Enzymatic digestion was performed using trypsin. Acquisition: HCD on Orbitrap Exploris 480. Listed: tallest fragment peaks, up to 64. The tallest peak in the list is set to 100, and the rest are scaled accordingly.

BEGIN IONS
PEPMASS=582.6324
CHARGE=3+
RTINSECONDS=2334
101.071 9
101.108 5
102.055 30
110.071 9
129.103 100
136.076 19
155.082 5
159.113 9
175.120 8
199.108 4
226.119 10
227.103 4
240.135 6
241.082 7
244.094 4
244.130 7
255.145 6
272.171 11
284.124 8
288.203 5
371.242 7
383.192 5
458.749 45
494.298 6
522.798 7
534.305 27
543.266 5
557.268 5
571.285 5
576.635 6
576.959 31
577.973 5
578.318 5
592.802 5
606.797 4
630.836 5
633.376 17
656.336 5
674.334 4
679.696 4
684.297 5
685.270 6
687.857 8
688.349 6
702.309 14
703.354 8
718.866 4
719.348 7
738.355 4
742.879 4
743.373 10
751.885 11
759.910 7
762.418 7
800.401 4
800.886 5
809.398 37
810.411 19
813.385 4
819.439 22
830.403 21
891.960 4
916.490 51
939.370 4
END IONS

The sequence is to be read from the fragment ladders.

The precursor is at m/z 582.6324, its charge is 3+, and its neutral mass is 1744.875 Da.

In the y series, reading runs from the C-terminus and begins at water plus a proton (19.018):
y1 175.120: +156.102 = R
y2 272.171: +97.051 = P
y3 371.242: +99.071 = V
y4 534.305: +163.063 = Y
y5 633.376: +99.071 = V
y6 762.418: +129.042 = E
y7 819.439: +57.021 = G
y8 916.490: +97.051 = P
From the last y ion to the whole peptide (MH+): 829.39 = a gap that this step does not resolve

The b-ion series, read from the N-terminus, with a start of 1.007 (one proton):
b2 244.130: +243.123 = a gap that may be D + K, or R + S (this step gives no order)
b(n) 702.309: +458.179 = a gap that this step does not resolve
b(n) 830.403: +128.094 = K

Partial sequence: <gap 243.123><gap 458.179>KPGEVYVPR.

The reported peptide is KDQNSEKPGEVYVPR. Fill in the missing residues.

KD weighs 243.122, for the gap of 243.123.
QNSE weighs 458.176, for the gap of 458.179.
Calculated mass 1744.874 Da; observed 1744.875 Da.

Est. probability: 99%
Annotated peaks: 101.071 -> Imm-Q, 101.108 -> a1, 102.055 -> Imm-E, 136.076 -> Imm-Y, 155.082 -> PG internal, 175.120 -> y1, 226.119 -> b2-18, 227.103 -> b2-17, 244.094 -> DQ internal, 244.130 -> b2, 255.145 -> y2-17, 272.171 -> y2, 284.124 -> PGE internal, 371.242 -> y3, 383.192 -> PGEV internal, 458.749 -> y8(2+), 522.798 -> y9(2+), 534.305 -> y4, 557.268 -> b10(2+), 576.635 -> precursor-18(3+), 576.959 -> precursor-17(3+), 578.318 -> y10-18(2+), 606.797 -> b11(2+), 630.836 -> y11(2+), 633.376 -> y5, 684.297 -> b6-18, 687.857 -> y12(2+), 702.309 -> b6, 742.879 -> y13-18(2+), 743.373 -> y13-17(2+), 751.885 -> y13(2+), 762.418 -> y6, 800.401 -> y14-18(2+), 800.886 -> y14-17(2+), 809.398 -> y14(2+), 813.385 -> b7-17, 819.439 -> y7, 830.403 -> b7, 916.490 -> y8